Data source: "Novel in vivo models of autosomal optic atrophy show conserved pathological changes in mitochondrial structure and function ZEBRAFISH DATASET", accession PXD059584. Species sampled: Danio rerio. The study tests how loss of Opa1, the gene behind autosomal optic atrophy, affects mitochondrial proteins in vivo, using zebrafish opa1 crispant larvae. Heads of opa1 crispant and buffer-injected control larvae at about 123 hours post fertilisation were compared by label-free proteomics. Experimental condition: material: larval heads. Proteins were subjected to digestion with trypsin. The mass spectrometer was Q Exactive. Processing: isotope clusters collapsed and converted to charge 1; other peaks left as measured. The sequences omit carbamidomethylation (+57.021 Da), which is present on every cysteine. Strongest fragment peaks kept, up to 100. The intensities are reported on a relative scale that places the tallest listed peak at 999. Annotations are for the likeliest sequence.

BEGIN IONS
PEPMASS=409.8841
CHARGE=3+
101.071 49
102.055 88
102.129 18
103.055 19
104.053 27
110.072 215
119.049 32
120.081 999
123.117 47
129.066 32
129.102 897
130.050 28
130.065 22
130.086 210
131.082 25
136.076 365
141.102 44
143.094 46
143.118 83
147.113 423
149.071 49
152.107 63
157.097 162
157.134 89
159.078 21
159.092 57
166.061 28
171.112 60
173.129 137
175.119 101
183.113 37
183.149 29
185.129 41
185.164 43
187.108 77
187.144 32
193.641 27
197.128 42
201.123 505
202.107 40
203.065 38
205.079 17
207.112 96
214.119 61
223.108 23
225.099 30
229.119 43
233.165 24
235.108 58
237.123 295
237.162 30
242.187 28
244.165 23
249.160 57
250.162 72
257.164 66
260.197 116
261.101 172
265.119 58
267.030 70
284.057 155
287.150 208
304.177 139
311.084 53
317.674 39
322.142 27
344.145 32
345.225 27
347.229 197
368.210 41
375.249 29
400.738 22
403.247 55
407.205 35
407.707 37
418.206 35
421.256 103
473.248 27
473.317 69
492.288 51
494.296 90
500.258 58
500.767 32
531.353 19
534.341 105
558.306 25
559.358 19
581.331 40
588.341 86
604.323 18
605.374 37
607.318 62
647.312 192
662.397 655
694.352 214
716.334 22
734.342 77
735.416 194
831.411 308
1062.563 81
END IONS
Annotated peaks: 147.11 is y1; 260.20 is y2; 347.23 is y3; 494.30 is y4; 581.33 is y5; 304.18 is b2; 403.25 is b3; 647.31 is b5; 734.34 is b6; 129.10 is y1-H2O; 130.09 is y1-NH3; 242.19 is y2-H2O; 1062.56 is y9-H2O; 287.15 is b2-NH3; 716.33 is b6-H2O; 375.25 is a3; 322.14 is int. SFS; 344.15 is int. VED; 102.06 is imm(E); 120.08 is imm(F)
Plausible peptides:
1. FRVEDSFSLK, very strong
Elemental formula: C56H86N14O17
Monoisotopic mass: 1226.6295 Da
Error: +0.8 ppm
Explained intensity: 38%
Cleavages seen: 7 of 9
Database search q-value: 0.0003
Protein's organism: Danio rerio
Observed mass: 1226.630 Da